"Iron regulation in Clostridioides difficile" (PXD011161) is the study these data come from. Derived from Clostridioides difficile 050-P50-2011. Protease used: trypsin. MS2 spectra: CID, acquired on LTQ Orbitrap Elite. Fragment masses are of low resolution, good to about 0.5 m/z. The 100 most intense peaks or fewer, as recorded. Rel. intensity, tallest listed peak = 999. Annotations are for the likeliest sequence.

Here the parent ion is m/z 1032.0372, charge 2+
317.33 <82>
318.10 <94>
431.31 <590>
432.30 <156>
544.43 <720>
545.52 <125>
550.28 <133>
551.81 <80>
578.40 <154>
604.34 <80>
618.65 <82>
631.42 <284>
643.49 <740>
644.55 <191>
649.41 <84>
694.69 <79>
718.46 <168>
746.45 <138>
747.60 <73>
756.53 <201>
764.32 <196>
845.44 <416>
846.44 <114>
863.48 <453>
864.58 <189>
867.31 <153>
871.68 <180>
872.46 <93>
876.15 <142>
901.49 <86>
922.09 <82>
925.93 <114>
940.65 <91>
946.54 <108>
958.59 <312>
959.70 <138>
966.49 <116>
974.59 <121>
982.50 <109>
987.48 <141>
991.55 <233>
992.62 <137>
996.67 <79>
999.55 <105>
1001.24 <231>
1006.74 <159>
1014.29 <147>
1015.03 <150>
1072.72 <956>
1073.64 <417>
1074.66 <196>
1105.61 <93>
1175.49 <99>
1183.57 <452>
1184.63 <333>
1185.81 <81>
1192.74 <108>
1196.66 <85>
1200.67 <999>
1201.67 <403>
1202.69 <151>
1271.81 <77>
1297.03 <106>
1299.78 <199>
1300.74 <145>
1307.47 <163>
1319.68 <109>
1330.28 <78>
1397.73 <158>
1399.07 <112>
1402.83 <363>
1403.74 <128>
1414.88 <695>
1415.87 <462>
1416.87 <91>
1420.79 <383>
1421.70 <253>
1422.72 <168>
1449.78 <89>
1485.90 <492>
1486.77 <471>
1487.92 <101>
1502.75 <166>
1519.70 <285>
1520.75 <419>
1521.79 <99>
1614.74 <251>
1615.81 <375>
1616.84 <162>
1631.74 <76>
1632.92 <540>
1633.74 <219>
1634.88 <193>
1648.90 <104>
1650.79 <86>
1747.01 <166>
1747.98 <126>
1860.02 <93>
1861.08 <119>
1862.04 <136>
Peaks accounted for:
ion	m/z
y3 +LGK	317.33
y4 +N	431.31
y5 +I	544.43
y6 +V	643.49
y7 +I	756.53
y8 +D	871.68
y9 +S	958.59
y10 +N	1072.72
y11 +Q	1200.67
y12 +V	1299.78
y13 +D	1414.88
y14 +A	1485.90
y15 +Y	1648.90
y18++ +LET	996.67
b5	578.40
b6 +A	649.41
b7 +D	764.32
b8 +V	863.48
b9 +Q	991.55
b10 +N	1105.61
b11 +S	1192.74
b13 +DI	1420.79
b14 +V	1519.70
b15 +I	1632.92
b16 +N	1747.01
b17 +L	1860.02
b6-H2O	631.42
b7-H2O	746.45
b8-H2O	845.44
b9-NH3	974.59
b14-NH3	1502.75
a5	550.28
y4 isotope	432.30
y5 isotope	545.52
y6 isotope	644.55
b7-H2O isotope	747.60
b8-H2O isotope	846.44
b8 isotope	864.58
y9 isotope	959.70
b9 isotope	992.62
y10 isotope	1073.64
y11 isotope	1201.67
y12 isotope	1300.74
y13 isotope	1415.87
b13 isotope	1421.70
y14 isotope	1486.77
b15 isotope	1633.74
b16 isotope	1747.98
Interpretation: ALETYADVQNSDIVINLGK [very high]
Modifications: none
Calculated mass: 2062.0582 Da
Share of listed intensity explained: 65%
Cleavages seen: 15 of 18
Order not shown by the fragments: L2-T4, G18-K19